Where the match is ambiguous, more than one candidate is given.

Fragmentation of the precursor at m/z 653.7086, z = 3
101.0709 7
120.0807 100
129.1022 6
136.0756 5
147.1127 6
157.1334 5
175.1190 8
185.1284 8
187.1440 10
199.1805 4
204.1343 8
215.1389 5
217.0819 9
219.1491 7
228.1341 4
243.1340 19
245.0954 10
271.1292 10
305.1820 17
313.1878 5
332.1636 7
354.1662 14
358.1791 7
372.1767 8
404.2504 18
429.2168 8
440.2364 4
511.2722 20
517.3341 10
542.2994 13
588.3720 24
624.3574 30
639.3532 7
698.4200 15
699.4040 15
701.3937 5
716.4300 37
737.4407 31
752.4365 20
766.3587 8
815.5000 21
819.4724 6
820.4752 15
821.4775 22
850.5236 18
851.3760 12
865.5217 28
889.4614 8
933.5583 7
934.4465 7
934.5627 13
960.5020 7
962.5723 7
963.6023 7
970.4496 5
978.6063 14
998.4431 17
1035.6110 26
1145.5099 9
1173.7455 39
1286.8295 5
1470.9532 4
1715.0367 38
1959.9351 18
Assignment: DEPM[+15.9949]LAIPLLLLIAQHR (confidence 99%)
Modifications: oxidation on M4 | Share of listed intensity explained: 30% | Cleavages seen: 11 of 16 | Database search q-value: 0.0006 | Observed mass: 1958.104 Da
Labelled peaks: 175.1190 -> y1, 440.2364 -> y3, 511.2722 -> y4, 624.3574 -> y5, 737.4407 -> y6, 850.5236 -> y7, 963.6023 -> y8, 1173.7455 -> y10, 1286.8295 -> y11, 1470.9532 -> y13, 1715.0367 -> y15, 217.0819 -> a2, 313.1878 -> IAQ internal, 332.1636 -> M[+15.9949]LA internal, 358.1791 -> PM[+15.9949]L internal, 429.2168 -> PM[+15.9949]LA internal, 542.2994 -> PM[+15.9949]LAI internal, 639.3532 -> PM[+15.9949]LAIP internal, 101.0709 -> imm(Q)

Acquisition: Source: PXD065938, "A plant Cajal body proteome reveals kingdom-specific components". The biological source of the sample is Nicotiana benthamiana. Recorded for this sample: material: leaf nuclear fractions and isolated Cajal bodies; extract: fluorescence-activated sorted nuclei and particles, crosslink reversed; method: label-free, Orbitrap Exploris 480, top20 HCD; pooled peak list. The protein sample was treated with trypsin for digestion. Note that fragments of known charge are reported as if singly charged.